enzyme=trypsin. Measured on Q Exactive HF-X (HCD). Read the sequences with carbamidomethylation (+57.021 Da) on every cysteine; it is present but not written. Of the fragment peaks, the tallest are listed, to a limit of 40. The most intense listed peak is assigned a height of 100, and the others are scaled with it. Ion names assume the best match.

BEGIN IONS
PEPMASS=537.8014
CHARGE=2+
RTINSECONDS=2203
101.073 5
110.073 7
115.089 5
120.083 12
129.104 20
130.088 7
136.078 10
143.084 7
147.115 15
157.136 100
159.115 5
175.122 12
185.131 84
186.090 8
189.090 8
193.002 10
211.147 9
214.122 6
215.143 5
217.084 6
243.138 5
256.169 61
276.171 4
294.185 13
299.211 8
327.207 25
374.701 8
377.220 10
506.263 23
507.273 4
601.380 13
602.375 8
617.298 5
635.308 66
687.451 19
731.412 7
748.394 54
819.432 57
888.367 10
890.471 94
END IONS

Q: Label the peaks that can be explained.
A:
175.122 → y_1
276.171 → y_2
377.220 → y_3
506.263 → y_4
635.308 → y_5
748.394 → y_6
374.701 → y_6 2+
819.432 → y_7
890.471 → y_8
185.131 → b_2
256.169 → b_3
327.207 → b_4
617.298 → y_5-H2O
157.136 → a_2
299.211 → a_4
115.089 → internal AA-CO
143.084 → internal AA
215.143 → internal IE-CO
243.138 → internal IE

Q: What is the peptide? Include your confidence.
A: ALAAIEETTR
Certainty: 99%

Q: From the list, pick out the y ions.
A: y1, y2, y3, y4, y5, y6, y7 and y8.

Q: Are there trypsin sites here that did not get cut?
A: None were missed.